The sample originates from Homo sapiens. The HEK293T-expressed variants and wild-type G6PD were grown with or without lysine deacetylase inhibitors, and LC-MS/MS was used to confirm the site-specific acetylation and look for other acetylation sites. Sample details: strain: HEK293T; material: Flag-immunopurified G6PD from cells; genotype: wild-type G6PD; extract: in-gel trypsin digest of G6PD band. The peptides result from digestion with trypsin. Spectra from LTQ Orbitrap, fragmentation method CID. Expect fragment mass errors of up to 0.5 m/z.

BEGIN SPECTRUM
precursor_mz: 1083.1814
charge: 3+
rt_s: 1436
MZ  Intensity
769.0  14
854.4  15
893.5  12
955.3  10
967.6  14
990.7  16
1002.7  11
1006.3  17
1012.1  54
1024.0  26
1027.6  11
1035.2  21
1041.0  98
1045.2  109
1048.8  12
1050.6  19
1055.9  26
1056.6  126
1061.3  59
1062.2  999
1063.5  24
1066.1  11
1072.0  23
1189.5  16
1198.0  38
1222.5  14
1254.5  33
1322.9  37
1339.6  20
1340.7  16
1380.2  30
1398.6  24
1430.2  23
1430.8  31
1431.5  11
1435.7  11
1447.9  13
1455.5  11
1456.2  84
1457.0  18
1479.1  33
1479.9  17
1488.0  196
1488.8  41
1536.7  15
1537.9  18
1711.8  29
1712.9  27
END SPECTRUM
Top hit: DVM[Oxidation]QNHLLQMLC[Carbamidomethyl]LVAM[Oxidation]EKPASTNSDDVR
Match probability: 85%
Lower-ranked matches: -
Theoretical neutral mass: 3246.5141 Da; Precursor error: +2.5 ppm; Share of listed intensity explained: 24%; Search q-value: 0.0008; Measured neutral mass: 3246.522 Da; Order not fixed by the main ion series: V2-N5, L8-L11, C12-V14, A15-K18, P19-D25, V27-R28
Annotated peaks: 1488.0 = b26(2+), 1045.2 = y27(3+), 1061.3 = y10, 1198.0 = y21(2+), 1322.9 = y23(2+), 1254.5 = y22(2+), 1711.8 = b14, 1712.9 = b14 iso1, 1430.2 = b25(2+), 1339.6 = b11, 1340.7 = b11 iso1, 1536.7 = y14